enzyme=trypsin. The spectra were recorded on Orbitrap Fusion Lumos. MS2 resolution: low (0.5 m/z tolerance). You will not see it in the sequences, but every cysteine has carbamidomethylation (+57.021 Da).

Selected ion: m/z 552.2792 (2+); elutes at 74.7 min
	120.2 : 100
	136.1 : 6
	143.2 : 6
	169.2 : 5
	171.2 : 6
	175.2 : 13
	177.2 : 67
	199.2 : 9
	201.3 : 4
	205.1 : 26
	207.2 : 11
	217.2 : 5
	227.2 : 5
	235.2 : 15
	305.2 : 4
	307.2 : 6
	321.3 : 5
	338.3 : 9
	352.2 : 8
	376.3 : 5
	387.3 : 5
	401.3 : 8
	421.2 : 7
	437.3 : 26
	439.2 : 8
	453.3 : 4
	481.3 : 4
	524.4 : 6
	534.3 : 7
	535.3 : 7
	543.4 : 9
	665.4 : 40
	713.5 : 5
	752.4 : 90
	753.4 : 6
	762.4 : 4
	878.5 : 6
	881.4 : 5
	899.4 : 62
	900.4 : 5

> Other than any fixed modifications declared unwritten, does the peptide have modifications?
None.

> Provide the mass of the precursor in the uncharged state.
Subtract 1.00728 from the m/z and multiply the result by 2: 1102.544 Da.

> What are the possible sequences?
GFFSLDVYR (99%)

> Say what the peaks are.
175.2 y1, 338.3 y2, 437.3 y3, 665.4 y5, 752.4 y6, 899.4 y7, 205.1 b2, 352.2 b3, 439.2 b4, 321.3 y2-NH3, 881.4 y7-H2O, 421.2 b4-H2O, 177.2 a2, 543.4 prec-H2O++, 120.2 F immonium, 136.1 Y immonium, 753.4 y6 13C, 900.4 y7 13C